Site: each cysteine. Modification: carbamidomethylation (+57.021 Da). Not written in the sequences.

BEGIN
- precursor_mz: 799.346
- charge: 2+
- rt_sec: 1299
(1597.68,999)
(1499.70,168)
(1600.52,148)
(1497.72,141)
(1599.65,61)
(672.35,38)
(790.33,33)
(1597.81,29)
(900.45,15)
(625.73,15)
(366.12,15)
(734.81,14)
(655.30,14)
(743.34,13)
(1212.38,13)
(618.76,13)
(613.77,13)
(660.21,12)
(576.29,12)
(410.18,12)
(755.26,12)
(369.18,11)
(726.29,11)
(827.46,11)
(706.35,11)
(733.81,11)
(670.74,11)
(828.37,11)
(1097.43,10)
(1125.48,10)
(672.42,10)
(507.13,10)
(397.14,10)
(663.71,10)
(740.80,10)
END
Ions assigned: 672.35 -> y6, 1097.43 -> y9, 726.29 -> b12²⁺, 1125.48 -> b10-H3PO4, 790.33 -> prec-H2O²⁺, 1597.68 -> prec
Putative peptide: AWDKES(ph)EPAEEVK
Match probability: 90%
Other possibilities: -
Modifications: phosphorylation on S6
Theoretical neutral mass: 1596.6709 Da
Cleavages seen: 3 of 12
Protein match: DNA polymerase alpha catalytic subunit (POLA1, P09884)
Location: 272-284
Protein's organism: Homo sapiens
Neutral mass: 1596.677 Da
Order taken from the database: A1-K4, E5-E7, P8-V12

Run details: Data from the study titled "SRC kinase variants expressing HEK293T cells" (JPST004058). Sample: Homo sapiens. The enzyme used for digestion was trypsin.